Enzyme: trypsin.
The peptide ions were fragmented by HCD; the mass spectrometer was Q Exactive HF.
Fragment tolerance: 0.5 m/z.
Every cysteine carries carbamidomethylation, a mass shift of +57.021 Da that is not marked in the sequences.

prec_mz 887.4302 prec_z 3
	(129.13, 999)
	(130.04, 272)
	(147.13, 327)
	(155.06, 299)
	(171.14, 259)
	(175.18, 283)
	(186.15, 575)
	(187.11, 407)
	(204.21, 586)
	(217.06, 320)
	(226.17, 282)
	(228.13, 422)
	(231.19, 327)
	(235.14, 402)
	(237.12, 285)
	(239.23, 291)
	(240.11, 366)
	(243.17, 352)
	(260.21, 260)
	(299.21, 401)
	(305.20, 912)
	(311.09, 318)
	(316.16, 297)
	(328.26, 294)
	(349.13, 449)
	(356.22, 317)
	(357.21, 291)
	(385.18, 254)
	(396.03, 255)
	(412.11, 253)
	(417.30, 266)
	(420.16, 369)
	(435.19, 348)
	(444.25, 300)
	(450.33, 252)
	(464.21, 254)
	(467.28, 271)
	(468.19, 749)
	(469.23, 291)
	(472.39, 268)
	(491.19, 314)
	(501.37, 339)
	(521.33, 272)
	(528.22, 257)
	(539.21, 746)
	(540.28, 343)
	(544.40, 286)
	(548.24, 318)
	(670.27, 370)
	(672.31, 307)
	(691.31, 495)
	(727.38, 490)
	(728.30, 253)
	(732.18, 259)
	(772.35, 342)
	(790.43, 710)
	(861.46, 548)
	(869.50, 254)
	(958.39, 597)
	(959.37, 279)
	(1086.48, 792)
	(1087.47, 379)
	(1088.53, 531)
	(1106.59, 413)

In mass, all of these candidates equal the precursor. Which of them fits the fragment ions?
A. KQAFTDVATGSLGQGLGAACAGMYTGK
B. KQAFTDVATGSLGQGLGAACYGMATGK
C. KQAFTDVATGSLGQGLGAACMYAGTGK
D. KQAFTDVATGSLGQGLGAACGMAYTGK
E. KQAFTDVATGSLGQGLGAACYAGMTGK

The answer is KQAFTDVATGSLGQGLGAACGMAYTGK, option D.

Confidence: 99%
Fragment assignments:
147.13 → y1
204.21 → y2
305.20 → y3
468.19 → y4
539.21 → y5
670.27 → y6
727.38 → y7
444.25 → y8(2+)
958.39 → y9
1086.48 → y11
328.26 → b3
691.31 → b6
790.43 → b7
396.03 → b7(2+)
861.46 → b8
1106.59 → b11
186.15 → y2-H2O
450.33 → y4-H2O
521.33 → y5-H2O
239.23 → b2-H2O
129.13 → y1-H2O or b2(2+)
469.23 → y4 M+1
540.28 → y5 M+1
728.30 → y7 M+1
959.37 → y9 M+1
1087.47 → y11 M+1